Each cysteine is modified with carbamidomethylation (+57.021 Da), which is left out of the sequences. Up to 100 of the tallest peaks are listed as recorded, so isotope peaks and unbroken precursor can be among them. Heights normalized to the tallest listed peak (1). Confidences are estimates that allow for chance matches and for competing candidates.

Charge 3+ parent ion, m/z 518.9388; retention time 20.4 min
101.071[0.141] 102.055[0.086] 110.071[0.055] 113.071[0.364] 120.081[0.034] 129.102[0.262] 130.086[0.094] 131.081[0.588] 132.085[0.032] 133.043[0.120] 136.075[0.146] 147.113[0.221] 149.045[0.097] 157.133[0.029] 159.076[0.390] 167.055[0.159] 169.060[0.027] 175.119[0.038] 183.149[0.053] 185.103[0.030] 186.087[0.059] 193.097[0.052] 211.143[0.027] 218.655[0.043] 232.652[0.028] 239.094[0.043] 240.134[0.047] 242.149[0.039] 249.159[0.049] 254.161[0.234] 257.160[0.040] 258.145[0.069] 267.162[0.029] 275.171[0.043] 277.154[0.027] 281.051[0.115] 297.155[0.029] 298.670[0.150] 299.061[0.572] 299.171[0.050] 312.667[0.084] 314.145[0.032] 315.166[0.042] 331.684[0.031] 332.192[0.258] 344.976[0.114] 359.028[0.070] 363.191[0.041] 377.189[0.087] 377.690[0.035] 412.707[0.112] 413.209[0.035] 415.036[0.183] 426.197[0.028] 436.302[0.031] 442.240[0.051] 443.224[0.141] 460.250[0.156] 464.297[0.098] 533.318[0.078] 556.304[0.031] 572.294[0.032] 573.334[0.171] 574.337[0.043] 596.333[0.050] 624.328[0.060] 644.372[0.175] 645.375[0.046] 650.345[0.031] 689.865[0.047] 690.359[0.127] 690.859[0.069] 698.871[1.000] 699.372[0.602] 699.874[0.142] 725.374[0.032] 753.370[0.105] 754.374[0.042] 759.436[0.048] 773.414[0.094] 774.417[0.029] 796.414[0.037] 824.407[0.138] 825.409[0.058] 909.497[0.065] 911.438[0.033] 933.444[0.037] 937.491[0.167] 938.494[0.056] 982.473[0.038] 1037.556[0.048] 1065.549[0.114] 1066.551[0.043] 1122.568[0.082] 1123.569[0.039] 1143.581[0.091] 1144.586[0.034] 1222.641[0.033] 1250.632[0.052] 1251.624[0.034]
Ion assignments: 147.113 [y1], 275.171 [y2], 332.192 [y3], 460.250 [y4], 573.334 [y5], 644.372 [y6], 773.414 [y7], 933.444 [y8], 1143.581 [y10], 572.294 [y10(2+)], 650.345 [y11(2+)], 698.871 [y12(2+)], 159.076 [b2], 911.438 [b8], 982.473 [b9], 129.102 [y1-H2O], 130.086 [y1-NH3], 257.160 [y2-H2O], 258.145 [y2-NH3], 315.166 [y3-NH3], 442.240 [y4-H2O], 443.224 [y4-NH3], 556.304 [y5-NH3], 689.865 [y12-H2O(2+)], 690.359 [y12-NH3(2+)], 131.081 [a2], 183.149 [int PL-CO], 186.087 [int QG], 211.143 [int PL], 242.149 [int LQ], 254.161 [int PR], 299.171 [int LQG], 314.145 [int QGQ], 464.297 [int PRPL], 624.328 [int PRPLC], 753.370 [int PRPLCE], 101.071 [Imm-Q], 102.055 [Imm-E], 133.043 [Imm-C(cam)], 132.085 [a2 iso1], 574.337 [y5 iso1], 645.375 [y6 iso1], 690.859 [y12-NH3(2+) iso1], 699.372 [y12(2+) iso1], 699.874 [y12(2+) iso2], 754.374 [int PRPLCE iso1], 774.417 [y7 iso1], 1144.586 [y10 iso1]
Candidate: GTPRPLCEALQGQK - 0.99
Mods: only the fixed ones
Monoisotopic mass: 1553.7984 Da
Precursor error: -2.5 ppm
Explained intensity: 60%
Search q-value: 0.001
Source protein: Properdin (Cfp, P11680)
Location: 428-441
Taxon: Mus musculus

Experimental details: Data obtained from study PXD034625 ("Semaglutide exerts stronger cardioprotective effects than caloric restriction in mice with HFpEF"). The material is from Mus musculus. Experimental condition: material: blood plasma. Digestion protease: trypsin. For these spectra the fragmentation method was HCD.